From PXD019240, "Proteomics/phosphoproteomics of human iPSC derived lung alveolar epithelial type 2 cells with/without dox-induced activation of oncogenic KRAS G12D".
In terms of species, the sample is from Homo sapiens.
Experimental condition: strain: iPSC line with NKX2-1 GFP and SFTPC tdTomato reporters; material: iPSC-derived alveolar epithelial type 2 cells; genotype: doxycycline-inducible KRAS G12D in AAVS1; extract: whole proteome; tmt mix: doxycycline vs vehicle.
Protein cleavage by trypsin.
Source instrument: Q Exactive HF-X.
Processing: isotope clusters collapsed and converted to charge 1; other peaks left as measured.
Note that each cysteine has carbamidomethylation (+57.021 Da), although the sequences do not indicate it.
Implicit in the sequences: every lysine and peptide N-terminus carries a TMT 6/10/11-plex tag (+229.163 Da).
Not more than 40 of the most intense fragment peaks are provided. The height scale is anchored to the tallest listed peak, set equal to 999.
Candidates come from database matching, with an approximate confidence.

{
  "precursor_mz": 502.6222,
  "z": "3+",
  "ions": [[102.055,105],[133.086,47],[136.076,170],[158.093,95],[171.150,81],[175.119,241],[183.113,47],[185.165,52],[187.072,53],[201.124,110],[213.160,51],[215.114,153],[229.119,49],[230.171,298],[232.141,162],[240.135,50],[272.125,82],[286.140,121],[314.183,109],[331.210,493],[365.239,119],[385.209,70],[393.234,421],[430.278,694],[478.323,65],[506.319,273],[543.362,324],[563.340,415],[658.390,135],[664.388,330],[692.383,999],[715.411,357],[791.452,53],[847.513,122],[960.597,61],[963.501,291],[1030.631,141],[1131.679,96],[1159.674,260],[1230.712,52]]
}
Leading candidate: YIGEVGDIVVGR [secure, 99%]
Modifications: only the fixed ones; Chemical formula: C65[13C]4H113N16[15N]O20; Calculated mass: 1504.8452 Da; Cleavages seen: 11 of 11; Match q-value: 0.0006; From protein: Exosome complex component RRP4 (EXOSC2, Q13868); Location: 76-87; Species: Homo sapiens; Measured neutral mass: 1504.845 Da
Fragment matches: 692.383: b4; 430.278: y4; 331.210: y3; 393.234: b1; 563.340: b3; 715.411: y7; 664.388: a4; 543.362: y5; 230.171: cleaved tag; 963.501: b7; 506.319: b2; 175.119: y1; 136.076: Y immonium; 232.141: y2; 215.114: y2-NH3; 658.390: y6; 286.140: int(GEV); 365.239: a1; 201.124: int(EV-CO); 314.183: y3-NH3; 102.055: E immonium; 158.093: y1-NH3; 272.125: int(VGD); 385.209: int(VGDI); 478.323: a2; 187.072: int(GE); 791.452: b5; 185.165: int(IV-CO); 213.160: int(IV); 229.119: int(EV)